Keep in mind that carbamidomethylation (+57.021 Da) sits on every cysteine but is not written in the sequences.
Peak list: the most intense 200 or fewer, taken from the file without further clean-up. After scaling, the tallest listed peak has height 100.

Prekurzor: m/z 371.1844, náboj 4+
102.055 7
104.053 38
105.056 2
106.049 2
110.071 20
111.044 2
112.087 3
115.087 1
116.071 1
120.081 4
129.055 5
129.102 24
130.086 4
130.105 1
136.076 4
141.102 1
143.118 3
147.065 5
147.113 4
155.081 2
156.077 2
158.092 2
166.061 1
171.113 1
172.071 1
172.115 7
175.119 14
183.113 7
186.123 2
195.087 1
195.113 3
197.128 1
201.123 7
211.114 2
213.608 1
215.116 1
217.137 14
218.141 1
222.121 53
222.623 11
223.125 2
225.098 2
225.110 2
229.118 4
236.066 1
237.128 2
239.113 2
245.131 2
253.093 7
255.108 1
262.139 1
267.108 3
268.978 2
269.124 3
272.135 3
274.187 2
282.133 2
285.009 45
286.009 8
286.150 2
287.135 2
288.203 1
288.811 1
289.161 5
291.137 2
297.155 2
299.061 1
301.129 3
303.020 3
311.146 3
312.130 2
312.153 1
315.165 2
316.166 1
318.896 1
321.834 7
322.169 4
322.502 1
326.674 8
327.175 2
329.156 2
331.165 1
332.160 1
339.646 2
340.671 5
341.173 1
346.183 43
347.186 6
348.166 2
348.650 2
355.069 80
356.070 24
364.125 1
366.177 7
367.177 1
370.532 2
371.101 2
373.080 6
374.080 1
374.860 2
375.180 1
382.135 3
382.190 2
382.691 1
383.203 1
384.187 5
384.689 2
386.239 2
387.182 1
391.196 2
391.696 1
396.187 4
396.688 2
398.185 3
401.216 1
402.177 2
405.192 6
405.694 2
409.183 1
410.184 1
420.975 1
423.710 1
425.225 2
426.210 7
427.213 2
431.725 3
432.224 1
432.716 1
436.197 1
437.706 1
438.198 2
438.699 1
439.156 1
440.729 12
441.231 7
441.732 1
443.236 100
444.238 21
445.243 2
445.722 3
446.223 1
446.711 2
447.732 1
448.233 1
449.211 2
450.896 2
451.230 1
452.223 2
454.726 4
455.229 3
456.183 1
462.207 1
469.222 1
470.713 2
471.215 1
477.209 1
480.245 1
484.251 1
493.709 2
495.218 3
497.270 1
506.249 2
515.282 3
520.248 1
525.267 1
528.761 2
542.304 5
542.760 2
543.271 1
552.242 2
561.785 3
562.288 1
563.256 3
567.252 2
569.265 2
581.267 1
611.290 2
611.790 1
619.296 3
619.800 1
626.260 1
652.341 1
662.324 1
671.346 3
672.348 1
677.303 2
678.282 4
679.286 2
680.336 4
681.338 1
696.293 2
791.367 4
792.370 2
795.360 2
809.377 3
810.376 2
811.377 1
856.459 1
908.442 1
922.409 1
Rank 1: MLDHEGKEVPGNR, 0.99
Calculated mass: 1480.7093 Da
Precursor error: -0.5 ppm
Share of listed intensity explained: 48%
Backbone bonds with an ion: 10 of 12
Source protein: Pre-mRNA-splicing factor ISY1 homolog (ISY1, Q9ULR0)
Position in protein: 106-118
Order not shown by the fragments: H4-E5, G6-K7
Annotated peaks:
175.119  y1
289.161  y2
346.183  y3
443.236  y4
222.121  y4^2
542.304  y5
671.346  y6
856.459  y8
561.785  y10^2
374.860  y10^3
619.296  y11^2
450.896  y12^3
245.131  b2
626.260  b5
470.713  b8^2
520.248  b9^2
158.092  y1-NH3
272.135  y2-NH3
329.156  y3-NH3
425.225  y4-H2O
426.210  y4-NH3
213.608  y4-NH3^2
484.251  y9-H2O^2
922.409  b8-H2O
217.137  a2
332.160  a3
155.081  int. PG
172.071  int. GN
186.123  int. GK
197.128  int. VP
201.123  int. LD-CO
225.098  int. DH-CO
229.118  int. LD
239.113  int. HE-CO
253.093  int. DH
267.108  int. HE
269.124  int. PGN
297.155  int. EGK-H2O
315.165  int. EGK
364.125  int. DHE-H2O
366.177  int. LDH
382.135  int. DHE
439.156  int. DHEG
452.223  int. HEGK
495.218  int. LDHE
102.055  Imm-E
104.053  Imm-M
110.071  Imm-H
112.087  Imm-R-NH3
105.056  Imm-M iso1
218.141  a2 iso1
222.623  y4^2 iso1
223.125  y4^2 iso2
347.186  y3 iso1
367.177  int. LDH iso1
427.213  y4-NH3 iso1
444.238  y4 iso1
445.243  y4 iso2
451.230  y12^3 iso1
471.215  b8^2 iso1
562.288  y10^2 iso1
619.800  y11^2 iso1
672.348  y6 iso1

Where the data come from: The origin of the sample is Homo sapiens. Experimental condition: method: strong cation exchange fractionation; extract: strong cation exchange peptide fraction; fraction: SCX fraction X. Cleavage enzyme: trypsin. The data were collected using HCD fragmentation.